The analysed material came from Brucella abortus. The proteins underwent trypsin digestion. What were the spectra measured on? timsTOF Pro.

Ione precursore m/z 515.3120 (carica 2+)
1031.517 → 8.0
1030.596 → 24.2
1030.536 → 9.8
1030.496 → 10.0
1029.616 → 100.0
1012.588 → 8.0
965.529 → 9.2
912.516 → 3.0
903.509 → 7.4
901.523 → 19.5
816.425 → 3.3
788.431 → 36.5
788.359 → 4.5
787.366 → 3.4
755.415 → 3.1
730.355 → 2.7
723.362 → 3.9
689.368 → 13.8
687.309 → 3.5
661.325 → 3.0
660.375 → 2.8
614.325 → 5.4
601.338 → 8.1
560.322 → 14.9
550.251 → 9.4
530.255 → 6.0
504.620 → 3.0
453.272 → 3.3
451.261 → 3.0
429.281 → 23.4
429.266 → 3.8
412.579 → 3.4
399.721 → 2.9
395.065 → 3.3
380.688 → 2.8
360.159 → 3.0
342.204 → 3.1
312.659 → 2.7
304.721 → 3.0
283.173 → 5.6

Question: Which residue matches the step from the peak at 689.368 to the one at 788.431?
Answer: The separation is 99.063, consistent with valine (V) at residue mass 99.068.

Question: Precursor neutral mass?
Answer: M = (m/z − 1.00728) × 2 = 1028.609 Da.

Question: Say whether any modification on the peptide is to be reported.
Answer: No.

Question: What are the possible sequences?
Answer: KLVEMPGKK
Reliability: firm

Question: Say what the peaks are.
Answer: y4 429.281, y5 560.322, y6 689.368, y7 788.431, y8 901.523, y8²⁺ 451.261, b5 601.338, b7 755.415, b4-NH3 453.272, precursor 1029.616, LVE internal 342.204, VEM internal 360.159

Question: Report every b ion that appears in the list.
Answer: b5 and b7.

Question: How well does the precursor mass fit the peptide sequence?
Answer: The mass error is +4.1 ppm, as the calculated m/z is 515.3099.

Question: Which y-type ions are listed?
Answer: y4, y5, y6, y7 and y8.